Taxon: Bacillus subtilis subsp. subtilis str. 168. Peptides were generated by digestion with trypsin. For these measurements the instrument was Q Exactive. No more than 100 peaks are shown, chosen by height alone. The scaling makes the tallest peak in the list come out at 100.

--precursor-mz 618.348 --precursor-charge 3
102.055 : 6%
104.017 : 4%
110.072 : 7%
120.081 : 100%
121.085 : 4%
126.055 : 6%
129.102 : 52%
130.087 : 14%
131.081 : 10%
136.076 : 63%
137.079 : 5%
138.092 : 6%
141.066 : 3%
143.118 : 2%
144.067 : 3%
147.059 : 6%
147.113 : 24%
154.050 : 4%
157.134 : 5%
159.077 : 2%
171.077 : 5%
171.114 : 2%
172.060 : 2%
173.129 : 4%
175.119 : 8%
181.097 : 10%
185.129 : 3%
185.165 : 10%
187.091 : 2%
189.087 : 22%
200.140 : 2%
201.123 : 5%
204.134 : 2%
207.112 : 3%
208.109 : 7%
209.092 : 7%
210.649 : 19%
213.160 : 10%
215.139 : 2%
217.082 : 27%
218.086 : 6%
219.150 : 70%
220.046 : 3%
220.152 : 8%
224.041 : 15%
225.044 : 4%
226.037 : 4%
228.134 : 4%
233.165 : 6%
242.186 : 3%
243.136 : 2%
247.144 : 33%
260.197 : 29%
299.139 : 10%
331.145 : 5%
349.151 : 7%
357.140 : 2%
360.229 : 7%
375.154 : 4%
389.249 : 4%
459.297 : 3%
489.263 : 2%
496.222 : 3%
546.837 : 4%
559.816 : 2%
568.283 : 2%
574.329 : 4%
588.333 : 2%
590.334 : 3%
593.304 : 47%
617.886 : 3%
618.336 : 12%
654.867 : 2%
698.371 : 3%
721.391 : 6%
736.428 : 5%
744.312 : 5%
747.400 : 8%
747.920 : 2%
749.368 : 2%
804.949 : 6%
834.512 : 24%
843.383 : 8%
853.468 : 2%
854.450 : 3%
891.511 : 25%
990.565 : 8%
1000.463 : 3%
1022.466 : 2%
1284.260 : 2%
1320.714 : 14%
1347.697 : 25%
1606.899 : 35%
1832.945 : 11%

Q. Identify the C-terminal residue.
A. K (lysine).

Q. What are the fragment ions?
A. 102.055 = Imm-E | 110.072 = Imm-H | 120.081 = Imm-F | 121.085 = Imm-F M+1 | 129.102 = y1-H2O | 130.087 = y1-NH3 | 147.113 = y1 | 219.150 = a2 | 220.152 = a2 M+1 | 242.186 = y2-H2O | 247.144 = b2 | 260.197 = y2 | 360.229 = b3 | 459.297 = b4 | 489.263 = y4 | 588.333 = y5 | 747.400 = y13^2 | 853.468 = y15^2 | 854.450 = y7 | 1606.899 = y14

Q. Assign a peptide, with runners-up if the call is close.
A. FVLVLVRGDHEVNDIK, firm